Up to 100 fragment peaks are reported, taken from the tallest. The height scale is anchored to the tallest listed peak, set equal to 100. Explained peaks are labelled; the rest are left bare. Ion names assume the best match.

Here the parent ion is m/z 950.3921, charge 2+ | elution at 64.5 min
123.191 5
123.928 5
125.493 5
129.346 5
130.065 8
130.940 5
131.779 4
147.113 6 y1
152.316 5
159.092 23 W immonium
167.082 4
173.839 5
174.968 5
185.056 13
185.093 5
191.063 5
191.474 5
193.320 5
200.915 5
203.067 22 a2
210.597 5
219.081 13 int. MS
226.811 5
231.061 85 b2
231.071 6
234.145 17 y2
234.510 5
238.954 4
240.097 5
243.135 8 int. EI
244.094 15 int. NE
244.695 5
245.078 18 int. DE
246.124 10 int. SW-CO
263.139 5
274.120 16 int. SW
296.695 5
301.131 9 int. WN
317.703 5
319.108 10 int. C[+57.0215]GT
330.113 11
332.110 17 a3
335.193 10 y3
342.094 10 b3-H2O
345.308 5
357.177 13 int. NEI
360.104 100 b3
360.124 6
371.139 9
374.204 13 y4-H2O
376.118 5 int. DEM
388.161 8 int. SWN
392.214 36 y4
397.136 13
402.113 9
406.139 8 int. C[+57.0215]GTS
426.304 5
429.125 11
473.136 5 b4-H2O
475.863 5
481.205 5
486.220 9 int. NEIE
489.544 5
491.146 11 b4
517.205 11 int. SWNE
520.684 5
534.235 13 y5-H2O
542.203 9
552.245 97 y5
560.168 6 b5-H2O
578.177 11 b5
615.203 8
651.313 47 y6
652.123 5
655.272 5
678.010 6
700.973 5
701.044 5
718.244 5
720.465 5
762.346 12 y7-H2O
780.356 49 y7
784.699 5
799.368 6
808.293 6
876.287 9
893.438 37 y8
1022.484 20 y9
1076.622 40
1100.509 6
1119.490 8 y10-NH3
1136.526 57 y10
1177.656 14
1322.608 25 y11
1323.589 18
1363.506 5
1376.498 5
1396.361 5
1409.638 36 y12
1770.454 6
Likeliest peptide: DDEMSWNEIEVC[+57.0215]GTSK - 99%
PTMs: carbamidomethylation on C12; Monoisotopic mass: 1898.7662 Da; Share of listed intensity explained: 69%; Backbone bonds with an ion: 14 of 15; Source protein: E3 ubiquitin-protein ligase TRIM36 (TRIM36, Q9NQ86); Position in protein: 458-473; Species: Homo sapiens; Precursor neutral mass: 1898.770 Da; Stretches of unproven order: none

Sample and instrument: Organism of origin: Homo sapiens. The sample: clinical group: histologically normal; time: adult; material: testis; extract: basic reversed-phase peptide fractionation; method: basic reversed-phase fractionation, LTQ Orbitrap Elite; fraction: 21. Peptides were generated by digestion with trypsin. Fragment ions were generated by HCD.